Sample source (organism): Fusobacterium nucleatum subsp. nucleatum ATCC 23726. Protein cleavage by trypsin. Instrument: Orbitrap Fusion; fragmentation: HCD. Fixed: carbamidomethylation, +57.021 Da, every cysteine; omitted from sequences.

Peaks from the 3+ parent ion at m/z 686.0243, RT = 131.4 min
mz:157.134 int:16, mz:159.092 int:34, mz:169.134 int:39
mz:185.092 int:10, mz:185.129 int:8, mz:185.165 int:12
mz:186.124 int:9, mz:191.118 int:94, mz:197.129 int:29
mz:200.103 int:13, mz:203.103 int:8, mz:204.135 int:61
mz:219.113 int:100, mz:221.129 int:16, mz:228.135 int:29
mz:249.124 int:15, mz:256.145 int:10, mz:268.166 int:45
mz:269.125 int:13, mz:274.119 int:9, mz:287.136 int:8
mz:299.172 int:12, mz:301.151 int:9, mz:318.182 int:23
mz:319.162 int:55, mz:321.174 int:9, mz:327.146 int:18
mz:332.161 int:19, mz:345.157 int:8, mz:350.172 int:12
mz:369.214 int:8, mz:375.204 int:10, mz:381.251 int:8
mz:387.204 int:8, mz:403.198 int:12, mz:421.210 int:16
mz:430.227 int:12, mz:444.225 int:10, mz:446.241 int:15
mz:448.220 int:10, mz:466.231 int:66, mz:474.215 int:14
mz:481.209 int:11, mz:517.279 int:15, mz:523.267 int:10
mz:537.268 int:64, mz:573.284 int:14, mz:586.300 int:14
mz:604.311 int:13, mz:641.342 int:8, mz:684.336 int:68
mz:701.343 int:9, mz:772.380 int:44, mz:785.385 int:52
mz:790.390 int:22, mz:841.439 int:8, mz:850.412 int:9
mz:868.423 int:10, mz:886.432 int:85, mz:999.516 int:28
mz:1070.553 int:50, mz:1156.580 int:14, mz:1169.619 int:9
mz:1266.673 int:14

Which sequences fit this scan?
AFVQASWPVAITTFAFDGK (high, 99%)

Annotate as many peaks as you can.
157.134 int(AI-CO) | 159.092 imm W | 169.134 int(PV-CO) | 185.092 int(TT-H2O) | 185.129 int(AI) | 186.124 y2-H2O | 191.118 a2 | 197.129 int(PV) | 200.103 int(QA) | 203.103 int(TT) | 204.135 y2 | 219.113 b2 | 221.129 int(TF-CO) | 228.135 int(VQ) | 249.124 int(TF) | 268.166 int(PVA) | 269.125 int(QAS-H2O) | 274.119 int(SW) | 287.136 int(QAS) | 299.172 int(VQA) | 301.151 y3-H2O | 318.182 b3 | 319.162 y3 | 327.146 int(ASW-H2O) | 332.161 int(TTF-H2O) | 345.157 int(ASW) | 350.172 int(TTF) | 375.204 int(FVQ) | 381.251 int(PVAI) | 421.210 int(TTFA) | 446.241 b4 | 448.220 y4-H2O | 466.231 y4 | 481.209 int(FAFD) | 517.279 b5 | 537.268 y5 | 586.300 b6-H2O | 604.311 b6 | 684.336 y6 | 772.380 b7-H2O | 785.385 y7 | 790.390 b7 | 868.423 y8-H2O | 886.432 y8 | 999.516 y9 | 1070.553 y10 | 1169.619 y11 | 1266.673 y12

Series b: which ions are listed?
b2, b3, b4, b5, b6 and b7.